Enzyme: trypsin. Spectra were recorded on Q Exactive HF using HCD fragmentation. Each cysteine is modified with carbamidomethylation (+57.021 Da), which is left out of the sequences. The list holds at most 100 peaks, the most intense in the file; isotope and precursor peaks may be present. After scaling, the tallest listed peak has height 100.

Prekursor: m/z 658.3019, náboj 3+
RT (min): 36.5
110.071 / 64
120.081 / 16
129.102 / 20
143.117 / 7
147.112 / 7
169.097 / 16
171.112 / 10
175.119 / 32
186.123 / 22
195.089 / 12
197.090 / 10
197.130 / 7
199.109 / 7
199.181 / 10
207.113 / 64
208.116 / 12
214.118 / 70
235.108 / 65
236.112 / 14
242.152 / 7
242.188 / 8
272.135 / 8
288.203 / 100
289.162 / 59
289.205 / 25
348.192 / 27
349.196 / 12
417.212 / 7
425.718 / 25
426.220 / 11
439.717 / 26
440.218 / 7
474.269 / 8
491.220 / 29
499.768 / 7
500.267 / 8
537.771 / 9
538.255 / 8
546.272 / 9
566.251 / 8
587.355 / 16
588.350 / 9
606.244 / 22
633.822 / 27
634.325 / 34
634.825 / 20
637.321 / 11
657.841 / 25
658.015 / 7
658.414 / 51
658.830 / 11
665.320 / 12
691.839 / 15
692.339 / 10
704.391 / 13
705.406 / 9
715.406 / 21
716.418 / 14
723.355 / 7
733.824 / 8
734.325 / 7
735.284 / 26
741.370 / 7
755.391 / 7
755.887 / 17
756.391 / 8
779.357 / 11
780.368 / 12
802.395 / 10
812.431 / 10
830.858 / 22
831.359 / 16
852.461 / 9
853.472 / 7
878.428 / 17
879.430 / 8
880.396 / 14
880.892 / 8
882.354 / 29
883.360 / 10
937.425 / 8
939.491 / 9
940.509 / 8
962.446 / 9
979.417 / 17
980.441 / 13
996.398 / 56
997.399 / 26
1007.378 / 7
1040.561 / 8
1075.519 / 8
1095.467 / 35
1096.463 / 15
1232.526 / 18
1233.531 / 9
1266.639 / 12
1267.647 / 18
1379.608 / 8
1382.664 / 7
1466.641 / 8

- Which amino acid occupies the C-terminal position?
  Arginine (R).

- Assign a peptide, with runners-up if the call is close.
  VNVGHSFHVNFEDSDNR [0.99]

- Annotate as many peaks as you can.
  H immonium 110.071, F immonium 120.081, y1 175.119, a2 186.123, GH internal 195.089, b2-NH3 197.090, SF-CO internal 207.113, SF-CO internal M+1 208.116, b2 214.118, SF internal 235.108, SF internal M+1 236.112, y2-NH3 272.135, y2 289.162, b8++ 439.717, b8++ M+1 440.218, y4 491.220, b10++ 546.272, y5 606.244, b7-H2O 723.355, y12++ 733.824, y12++ M+1 734.325, y6 735.284, b7 741.370, y14++ 830.858, y14++ M+1 831.359, b8 878.428, b8 M+1 879.430, y15++ 880.396, y15++ M+1 880.892, y7 882.354, y7 M+1 883.360, y16++ 937.425, y8 996.398, y8 M+1 997.399, y9 1095.467, y9 M+1 1096.463, y10 1232.526, y10 M+1 1233.531, y11 1379.608, y12 1466.641

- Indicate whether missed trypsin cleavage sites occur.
  None present.